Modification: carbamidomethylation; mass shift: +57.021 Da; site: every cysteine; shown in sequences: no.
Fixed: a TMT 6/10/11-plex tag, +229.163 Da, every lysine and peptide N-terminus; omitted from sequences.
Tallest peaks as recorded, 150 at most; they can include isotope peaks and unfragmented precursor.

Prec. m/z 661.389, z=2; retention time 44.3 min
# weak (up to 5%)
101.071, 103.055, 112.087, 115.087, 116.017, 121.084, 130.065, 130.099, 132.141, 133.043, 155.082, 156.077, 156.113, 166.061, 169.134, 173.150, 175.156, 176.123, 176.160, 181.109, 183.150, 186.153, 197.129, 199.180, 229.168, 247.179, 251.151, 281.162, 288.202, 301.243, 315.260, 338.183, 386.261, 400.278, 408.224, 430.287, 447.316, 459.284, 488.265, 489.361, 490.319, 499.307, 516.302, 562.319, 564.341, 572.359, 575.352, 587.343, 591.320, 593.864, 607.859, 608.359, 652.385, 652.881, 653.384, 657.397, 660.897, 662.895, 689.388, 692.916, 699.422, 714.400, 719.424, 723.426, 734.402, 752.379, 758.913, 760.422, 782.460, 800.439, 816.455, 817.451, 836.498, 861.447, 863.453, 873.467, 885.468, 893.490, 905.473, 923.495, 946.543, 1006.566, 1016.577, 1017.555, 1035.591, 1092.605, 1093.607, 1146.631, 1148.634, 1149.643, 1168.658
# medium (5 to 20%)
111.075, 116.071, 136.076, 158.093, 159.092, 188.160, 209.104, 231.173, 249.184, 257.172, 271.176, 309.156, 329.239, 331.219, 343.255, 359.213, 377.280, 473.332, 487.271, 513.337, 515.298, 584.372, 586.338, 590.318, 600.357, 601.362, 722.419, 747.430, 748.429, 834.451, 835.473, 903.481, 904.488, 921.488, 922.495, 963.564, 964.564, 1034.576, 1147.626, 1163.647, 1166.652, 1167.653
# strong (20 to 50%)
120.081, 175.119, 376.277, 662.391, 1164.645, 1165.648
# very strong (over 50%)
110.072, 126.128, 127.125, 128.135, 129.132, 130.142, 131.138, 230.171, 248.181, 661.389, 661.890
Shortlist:
1. EQLFSSLLR: secure
Bond coverage: 8 of 8; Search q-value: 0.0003; Organism: Homo sapiens; Residues whose order the peaks leave open: none
Assignments:
  175.12 y1
  288.20 y2
  575.35 y5
  722.42 y6
  963.56 y8
  359.21 b1
  487.27 b2
  600.36 b3
  747.43 b4
  834.45 b5
  921.49 b6
  1034.58 b7
  158.09 y1-NH3
  271.18 y2-NH3
  946.54 y8-NH3
  816.46 b5-H2O
  903.48 b6-H2O
  1017.56 b7-NH3
  331.22 a1
  572.36 a3
  893.49 a6
  652.39 precursor-H2O 2+
  652.88 precursor-NH3 2+
  661.39 precursor 2+
  101.07 immonium Q
  112.09 immonium R-NH3
  120.08 immonium F
  230.17 intact tag
  126.13 tag reporter
  127.13 tag reporter
  128.14 tag reporter
  129.13 tag reporter
  130.14 tag reporter
  131.14 tag reporter
  121.08 immonium F isotope
  132.14 tag reporter isotope
  176.12 y1 isotope
  231.17 intact tag isotope
  601.36 b3 isotope
  653.38 precursor-NH3 2+ isotope
  661.89 precursor 2+ isotope
  662.39 precursor 2+ 2nd isotope
  662.90 precursor 2+ 3rd isotope
  723.43 y6 isotope
  748.43 b4 isotope
  817.45 b5-H2O isotope
  904.49 b6-H2O isotope
  922.50 b6 isotope
  923.50 b6 2nd isotope
  964.56 y8 isotope

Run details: The sample was taken from Homo sapiens. Proteins were digested with trypsin. The spectra come from Q Exactive, and fragmentation was by HCD.